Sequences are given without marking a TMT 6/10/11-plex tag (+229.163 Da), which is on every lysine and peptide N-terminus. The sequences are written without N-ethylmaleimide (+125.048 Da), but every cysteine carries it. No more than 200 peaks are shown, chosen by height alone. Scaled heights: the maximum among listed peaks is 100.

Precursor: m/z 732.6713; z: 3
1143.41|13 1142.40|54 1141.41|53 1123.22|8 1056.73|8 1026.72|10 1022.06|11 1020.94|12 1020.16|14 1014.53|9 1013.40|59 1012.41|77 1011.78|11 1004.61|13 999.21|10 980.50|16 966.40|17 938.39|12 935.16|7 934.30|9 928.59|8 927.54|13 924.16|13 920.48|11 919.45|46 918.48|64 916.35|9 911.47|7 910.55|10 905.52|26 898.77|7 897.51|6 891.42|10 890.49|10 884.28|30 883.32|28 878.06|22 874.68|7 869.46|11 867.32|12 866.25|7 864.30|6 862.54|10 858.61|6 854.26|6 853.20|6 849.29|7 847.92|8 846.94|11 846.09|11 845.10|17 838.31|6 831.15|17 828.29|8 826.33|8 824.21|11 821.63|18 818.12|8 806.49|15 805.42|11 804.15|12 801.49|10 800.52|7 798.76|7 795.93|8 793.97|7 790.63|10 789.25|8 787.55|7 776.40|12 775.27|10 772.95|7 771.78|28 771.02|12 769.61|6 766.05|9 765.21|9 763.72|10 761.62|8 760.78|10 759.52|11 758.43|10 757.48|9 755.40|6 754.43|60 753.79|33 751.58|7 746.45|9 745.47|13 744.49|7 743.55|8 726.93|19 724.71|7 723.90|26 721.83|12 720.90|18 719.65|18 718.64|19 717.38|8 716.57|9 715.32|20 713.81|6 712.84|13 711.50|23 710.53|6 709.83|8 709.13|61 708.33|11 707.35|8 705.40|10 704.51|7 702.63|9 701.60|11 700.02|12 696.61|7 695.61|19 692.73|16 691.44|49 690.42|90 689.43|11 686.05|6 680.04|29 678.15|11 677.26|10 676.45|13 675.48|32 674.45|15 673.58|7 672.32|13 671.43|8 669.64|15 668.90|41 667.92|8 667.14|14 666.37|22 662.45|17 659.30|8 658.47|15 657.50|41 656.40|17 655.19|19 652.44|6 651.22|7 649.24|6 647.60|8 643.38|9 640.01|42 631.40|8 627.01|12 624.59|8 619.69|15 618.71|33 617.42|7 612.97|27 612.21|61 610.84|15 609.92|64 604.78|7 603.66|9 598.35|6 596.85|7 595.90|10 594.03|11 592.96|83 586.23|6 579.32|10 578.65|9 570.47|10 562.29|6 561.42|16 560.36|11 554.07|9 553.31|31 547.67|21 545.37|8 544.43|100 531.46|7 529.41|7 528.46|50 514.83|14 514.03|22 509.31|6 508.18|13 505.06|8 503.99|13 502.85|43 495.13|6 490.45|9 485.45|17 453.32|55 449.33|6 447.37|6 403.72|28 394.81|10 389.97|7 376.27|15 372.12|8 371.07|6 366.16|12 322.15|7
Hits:
1) LFAECHEECFWFR (0.99)
Modifications: only the fixed ones; Monoisotopic mass: 2194.9808 Da; Error: +5.1 ppm; Intensity explained: 25%; Protein: OCIA domain-containing protein 1 (Ociad1, Q9CRD0); Residues: 34-46; Order not fixed by the main ion series: F2-A3, F12-R13
Fragment assignments:
322.15 → y2
508.18 → y3
655.19 → y4
883.32 → y5
1012.41 → y6
1141.41 → y7
640.01 → y8++
753.79 → y9++
927.54 → y12++
618.71 → y12+++
561.42 → b3
690.42 → b4
918.48 → b5
528.46 → b6++
592.96 → b7++
657.50 → b8++
562.29 → b3 13C
691.44 → b4 13C
919.45 → b5 13C
1013.40 → y6 13C

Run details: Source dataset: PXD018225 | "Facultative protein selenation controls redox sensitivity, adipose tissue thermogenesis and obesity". The sample comes from Mus musculus. Proteins were digested with trypsin. The mass spectrometer used was LTQ Orbitrap Velos, with CID as the fragmentation method. Low-resolution MS/MS; allow 0.5 m/z on fragment masses.